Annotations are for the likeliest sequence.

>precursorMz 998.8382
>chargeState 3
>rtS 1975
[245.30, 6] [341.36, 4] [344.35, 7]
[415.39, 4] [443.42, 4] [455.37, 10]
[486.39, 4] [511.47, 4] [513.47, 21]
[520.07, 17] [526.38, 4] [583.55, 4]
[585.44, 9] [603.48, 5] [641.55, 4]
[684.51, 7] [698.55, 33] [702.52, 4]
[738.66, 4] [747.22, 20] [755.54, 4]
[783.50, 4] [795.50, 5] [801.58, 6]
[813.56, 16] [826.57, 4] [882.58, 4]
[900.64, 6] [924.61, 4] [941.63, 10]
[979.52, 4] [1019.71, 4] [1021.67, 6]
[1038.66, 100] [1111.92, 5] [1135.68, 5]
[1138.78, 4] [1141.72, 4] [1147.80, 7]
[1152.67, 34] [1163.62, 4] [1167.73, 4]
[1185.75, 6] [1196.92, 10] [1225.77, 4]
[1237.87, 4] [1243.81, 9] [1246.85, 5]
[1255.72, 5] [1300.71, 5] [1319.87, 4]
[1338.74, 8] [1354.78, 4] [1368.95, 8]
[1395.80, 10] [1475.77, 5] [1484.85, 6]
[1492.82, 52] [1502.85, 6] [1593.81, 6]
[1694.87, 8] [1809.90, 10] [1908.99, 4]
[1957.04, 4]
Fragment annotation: 513.47 = y4+; 641.55 = y5+; 698.55 = y6+; 813.56 = y7+; 941.63 = y8+; 1038.66 = y9+; 520.07 = y9++; 1152.67 = y10+; 1338.74 = y11+; 1395.80 = y12+; 1492.82 = y13+; 747.22 = y13++; 1593.81 = y14+; 1694.87 = y15+; 1809.90 = y16+; 1908.99 = y17+; 1111.92 = y20++; 1196.92 = y22++; 1319.87 = y24++; 603.48 = b6+; 702.52 = b7+; 1185.75 = b12+; 1300.71 = b13+; 1502.85 = b15+; 1957.04 = b19+; 795.50 = y7-H2O+; 924.61 = y8-NH3+; 1021.67 = y9-NH3+; 1135.68 = y10-NH3+; 1475.77 = y13-NH3+; 486.39 = b5-H2O+; 585.44 = b6-H2O+; 684.51 = b7-H2O+; 755.54 = b8-H2O+; 826.57 = b9-H2O+; 1167.73 = b12-H2O+; 1484.85 = b15-H2O+
Match: TGTPFVVAANKVDTTPGWNPQDGQPIQR (99%)
Modifications: none
Elemental formula: C132H204N38O42
Mass error: -2.3 ppm
Share of listed intensity explained: 78%
Bond coverage: 18 of 27
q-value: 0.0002
Measured neutral mass: 2993.493 Da
Residues the ladder does not order: T1-P4, F5-V6, A9-K11, P25-R28

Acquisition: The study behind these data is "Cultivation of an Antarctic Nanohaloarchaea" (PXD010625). Experimental condition: run type: fraction series; organism: Candidatus Nanohaloarchaeum antarcticus with Halorubrum lacusprofundi (enrichment co-culture); material: cells (whole cell protein extract); extract: SDS-PAGE gel slice, in-gel trypsin digest; fraction: gel slice 52-95 kDa. Digestion was done with trypsin. The data come from Orbitrap Fusion Lumos. MS2 resolution: low (0.5 m/z tolerance).